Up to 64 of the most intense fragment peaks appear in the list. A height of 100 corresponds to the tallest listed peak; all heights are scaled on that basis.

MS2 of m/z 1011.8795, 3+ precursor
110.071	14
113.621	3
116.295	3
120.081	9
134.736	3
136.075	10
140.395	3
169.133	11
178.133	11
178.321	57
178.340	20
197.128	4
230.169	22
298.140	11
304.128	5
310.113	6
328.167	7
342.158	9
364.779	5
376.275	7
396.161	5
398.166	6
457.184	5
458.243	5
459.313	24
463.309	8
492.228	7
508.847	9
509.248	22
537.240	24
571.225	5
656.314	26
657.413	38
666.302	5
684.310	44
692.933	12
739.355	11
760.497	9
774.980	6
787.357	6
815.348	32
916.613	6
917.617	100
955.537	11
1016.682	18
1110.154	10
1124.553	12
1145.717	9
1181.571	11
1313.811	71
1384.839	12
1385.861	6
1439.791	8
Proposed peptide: LNDGHFMPVLGFGTYAPAEVPK[+229.1629]SK[+229.1629] (confidence 99%)
Modified residues: a TMT 6/10/11-plex tag on K22 and a TMT 6/10/11-plex tag on K24
Mass error: -1.1 ppm
Intensity explained: 77%
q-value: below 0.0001
Measured neutral mass: 3032.617 Da
Labelled peaks:
- 110.07: imm H
- 120.08: imm F
- 136.08: imm Y
- 169.13: int(PV-CO)
- 197.13: int(PV)
- 230.17: whole tag
- 298.14: int(PAE)
- 310.11: int(DGH)
- 328.17: int(MPV)
- 342.16: int(GHF)
- 376.28: y1
- 457.18: int(DGHF)
- 459.31: y4^2
- 463.31: y2
- 508.85: y5^2
- 509.25: a5
- 537.24: b5
- 656.31: b12-NH3^2
- 657.41: y8^2
- 666.30: b6-H2O
- 684.31: b6
- 692.93: y9^2
- 787.36: a7
- 815.35: b7
- 917.62: y4
- 955.54: y14^2
- 1016.68: y5
- 1110.15: y17^2
- 1124.55: b10
- 1145.72: y6
- 1181.57: b11
- 1313.81: y8
- 1384.84: y9

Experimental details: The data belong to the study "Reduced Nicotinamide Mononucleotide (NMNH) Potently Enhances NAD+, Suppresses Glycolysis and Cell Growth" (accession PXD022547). Species of origin: Homo sapiens. Experimental condition: material: cultured cells. Protease: trypsin. Measured on Orbitrap Fusion Lumos (HCD).